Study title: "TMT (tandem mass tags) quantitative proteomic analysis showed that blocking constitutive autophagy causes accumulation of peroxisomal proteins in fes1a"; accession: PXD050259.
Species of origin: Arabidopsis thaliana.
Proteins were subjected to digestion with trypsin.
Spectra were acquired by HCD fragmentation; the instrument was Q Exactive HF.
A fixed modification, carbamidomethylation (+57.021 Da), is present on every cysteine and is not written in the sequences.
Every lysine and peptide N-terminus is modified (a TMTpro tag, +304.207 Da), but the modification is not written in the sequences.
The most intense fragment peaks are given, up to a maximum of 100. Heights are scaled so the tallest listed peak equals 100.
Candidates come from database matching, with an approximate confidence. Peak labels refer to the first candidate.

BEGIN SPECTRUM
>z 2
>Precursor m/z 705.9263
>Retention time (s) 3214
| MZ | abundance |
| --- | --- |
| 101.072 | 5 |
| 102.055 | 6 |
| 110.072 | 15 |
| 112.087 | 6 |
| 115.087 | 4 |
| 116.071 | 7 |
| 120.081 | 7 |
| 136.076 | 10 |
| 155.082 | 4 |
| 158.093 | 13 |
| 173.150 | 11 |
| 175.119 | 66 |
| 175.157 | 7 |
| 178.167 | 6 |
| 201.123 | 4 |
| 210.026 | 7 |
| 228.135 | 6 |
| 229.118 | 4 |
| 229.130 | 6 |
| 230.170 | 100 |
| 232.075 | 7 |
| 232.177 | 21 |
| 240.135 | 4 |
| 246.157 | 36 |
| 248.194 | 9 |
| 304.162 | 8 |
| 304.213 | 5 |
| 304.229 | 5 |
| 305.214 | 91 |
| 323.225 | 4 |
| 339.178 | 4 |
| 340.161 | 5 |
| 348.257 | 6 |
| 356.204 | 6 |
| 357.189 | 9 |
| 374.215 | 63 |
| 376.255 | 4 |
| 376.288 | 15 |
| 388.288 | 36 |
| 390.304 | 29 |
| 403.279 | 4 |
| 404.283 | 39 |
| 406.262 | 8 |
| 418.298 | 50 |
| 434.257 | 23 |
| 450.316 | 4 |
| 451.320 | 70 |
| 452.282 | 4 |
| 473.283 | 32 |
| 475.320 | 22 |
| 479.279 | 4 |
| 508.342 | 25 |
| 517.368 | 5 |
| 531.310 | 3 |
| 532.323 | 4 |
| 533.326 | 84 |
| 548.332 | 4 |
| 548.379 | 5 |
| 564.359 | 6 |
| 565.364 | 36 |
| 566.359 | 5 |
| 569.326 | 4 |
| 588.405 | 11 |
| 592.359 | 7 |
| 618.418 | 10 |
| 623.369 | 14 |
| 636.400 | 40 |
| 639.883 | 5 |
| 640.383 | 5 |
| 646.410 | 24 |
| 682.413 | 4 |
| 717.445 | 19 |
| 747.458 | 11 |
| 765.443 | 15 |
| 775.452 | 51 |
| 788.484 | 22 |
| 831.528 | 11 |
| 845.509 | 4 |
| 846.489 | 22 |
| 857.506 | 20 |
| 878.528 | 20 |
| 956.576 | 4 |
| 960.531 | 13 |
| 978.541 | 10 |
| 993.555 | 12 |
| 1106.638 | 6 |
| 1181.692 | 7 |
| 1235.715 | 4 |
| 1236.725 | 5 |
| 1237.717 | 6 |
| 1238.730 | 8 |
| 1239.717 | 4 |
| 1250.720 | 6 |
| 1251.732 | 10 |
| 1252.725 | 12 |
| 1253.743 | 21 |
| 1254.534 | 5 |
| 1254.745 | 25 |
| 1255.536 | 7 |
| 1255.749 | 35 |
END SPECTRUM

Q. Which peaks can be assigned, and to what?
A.
- 305.214: tag ion
- 533.326: b2
- 451.320: y1
- 775.452: b4
- 418.298: b1
- 636.400: y3
- 565.364: y2
- 390.304: a1
- 646.410: b3
- 846.489: b5
- 878.528: y5
- 765.443: y4
- 960.531: b6
- 993.555: y6
- 747.458: a4
- 618.418: a3
- 102.055: E immonium
- 548.332: y2-NH3

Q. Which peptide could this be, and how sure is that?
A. LDLEANK 99%